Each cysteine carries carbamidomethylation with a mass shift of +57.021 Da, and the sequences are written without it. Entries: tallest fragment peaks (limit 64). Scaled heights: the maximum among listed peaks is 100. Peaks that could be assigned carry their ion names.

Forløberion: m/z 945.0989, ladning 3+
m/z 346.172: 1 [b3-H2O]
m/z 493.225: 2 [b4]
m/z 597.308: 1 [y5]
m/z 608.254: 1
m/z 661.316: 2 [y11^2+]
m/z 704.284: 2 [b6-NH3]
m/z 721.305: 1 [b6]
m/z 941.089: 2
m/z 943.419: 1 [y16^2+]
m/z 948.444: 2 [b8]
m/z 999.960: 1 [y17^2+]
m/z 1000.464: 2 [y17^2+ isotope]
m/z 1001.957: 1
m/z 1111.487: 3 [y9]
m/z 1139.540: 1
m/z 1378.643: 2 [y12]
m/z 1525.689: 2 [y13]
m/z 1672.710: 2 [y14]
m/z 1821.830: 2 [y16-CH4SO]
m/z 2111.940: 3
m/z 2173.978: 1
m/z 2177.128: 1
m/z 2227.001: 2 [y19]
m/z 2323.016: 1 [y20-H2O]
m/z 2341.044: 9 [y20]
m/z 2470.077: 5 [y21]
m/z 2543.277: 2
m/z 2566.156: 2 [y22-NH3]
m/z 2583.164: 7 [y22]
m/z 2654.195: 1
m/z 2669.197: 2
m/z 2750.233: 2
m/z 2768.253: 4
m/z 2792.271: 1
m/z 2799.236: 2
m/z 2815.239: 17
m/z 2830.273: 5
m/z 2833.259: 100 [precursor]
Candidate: YSLENNNINVM(ox)M(ox)GPIFDHDHDGLR
Conf.: 99%
Molecular formula: C120H181N35O41S2 | Calculated mass: 2832.2596 Da | Share of listed intensity explained: 76% | Bonds covered: 13 of 23 | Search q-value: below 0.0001 | Precursor neutral mass: 2832.275 Da | Order not fixed by the main ion series: Y1-S2, N9-V10, P14-I15, F16-D19, H20-R24

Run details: Peptides were produced with trypsin as the protease. For these measurements the instrument was timsTOF Pro.